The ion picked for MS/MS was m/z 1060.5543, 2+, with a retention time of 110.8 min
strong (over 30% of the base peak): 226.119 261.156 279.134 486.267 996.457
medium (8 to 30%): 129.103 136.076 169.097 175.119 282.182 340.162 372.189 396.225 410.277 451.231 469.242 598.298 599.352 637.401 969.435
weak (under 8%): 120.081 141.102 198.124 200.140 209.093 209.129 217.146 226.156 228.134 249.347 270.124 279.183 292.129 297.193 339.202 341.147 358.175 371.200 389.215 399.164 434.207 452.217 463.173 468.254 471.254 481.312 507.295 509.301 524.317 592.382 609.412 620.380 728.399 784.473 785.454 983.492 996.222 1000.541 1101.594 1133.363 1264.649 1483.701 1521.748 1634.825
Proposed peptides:
#1 KPALNIFSETYQELPQNK, 99%
Chemical formula: C96H150N24O30; Calculated monoisotopic mass: 2119.0950 Da; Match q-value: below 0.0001; Precursor neutral mass: 2119.094 Da; Order not fixed by the main ion series: K1-P2, S8-E9, N17-K18
What each peak is:
mz,ion
120.081,immonium F
129.103,y1-H2O
136.076,immonium Y
209.129,b2-NH3
226.156,b2
261.156,y2
279.183,b3-H2O
282.182,int(PAL)
297.193,b3
339.202,int(LPQ)
340.162,int(PQN)
372.189,y3-NH3
389.215,y3
396.225,int(PALN)
410.277,b4
468.254,y4-H2O
469.242,y4-NH3
486.267,y4
507.295,b5-NH3
524.317,b5
599.352,y5
609.412,a6
620.380,b6-NH3
637.401,b6
728.399,y6
784.473,b7
1000.541,b9
1101.594,b10
1264.649,b11
1483.701,y12
1521.748,b13
1634.825,b14

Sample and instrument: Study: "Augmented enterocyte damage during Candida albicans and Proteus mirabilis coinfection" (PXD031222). Species in the dataset: Candida albicans and Proteus mirabilis HI4320. Recorded for this sample: strain: HI4320; medium: KBM cell culture medium; treatment: none (unconditioned medium); time: 5 h. Proteolysis was carried out with trypsin. Instrument used: Q Exactive HF.